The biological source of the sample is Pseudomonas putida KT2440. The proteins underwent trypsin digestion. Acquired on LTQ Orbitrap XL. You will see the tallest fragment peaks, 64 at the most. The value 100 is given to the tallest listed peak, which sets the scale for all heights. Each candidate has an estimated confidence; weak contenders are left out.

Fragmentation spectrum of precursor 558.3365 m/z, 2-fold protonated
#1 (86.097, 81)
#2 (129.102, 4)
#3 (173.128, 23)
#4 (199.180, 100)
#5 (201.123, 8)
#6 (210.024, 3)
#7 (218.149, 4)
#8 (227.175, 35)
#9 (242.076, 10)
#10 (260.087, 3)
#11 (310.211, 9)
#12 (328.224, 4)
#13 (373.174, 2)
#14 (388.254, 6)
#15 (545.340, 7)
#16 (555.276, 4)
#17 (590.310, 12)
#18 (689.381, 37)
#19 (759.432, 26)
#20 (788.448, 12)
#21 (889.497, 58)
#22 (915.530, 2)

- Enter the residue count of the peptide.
  It contains 11 residues.

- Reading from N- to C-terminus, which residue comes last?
  It is lysine (K).

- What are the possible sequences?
    LITVVSDAVAK: 0.99

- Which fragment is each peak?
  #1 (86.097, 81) L/I immonium
#2 (129.102, 4) y1-H2O
#3 (173.128, 23) ?
#4 (199.180, 100) a2
#5 (201.123, 8) y2-NH3
#6 (210.024, 3) ?
#7 (218.149, 4) y2
#8 (227.175, 35) b2
#9 (242.076, 10) ?
#10 (260.087, 3) ?
#11 (310.211, 9) b3-H2O
#12 (328.224, 4) b3
#13 (373.174, 2) internal-VSDA
#14 (388.254, 6) y4
#15 (545.340, 7) ?
#16 (555.276, 4) ?
#17 (590.310, 12) y6
#18 (689.381, 37) y7
#19 (759.432, 26) ?
#20 (788.448, 12) y8
#21 (889.497, 58) y9
#22 (915.530, 2) ?

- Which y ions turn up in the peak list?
  y2, y4, y6, y7, y8 and y9.

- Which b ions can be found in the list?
  b2 and b3.

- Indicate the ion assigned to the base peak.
  Peak at m/z 199.180, assigned a2: the first 2 residues (LI), charge 1+, minus CO.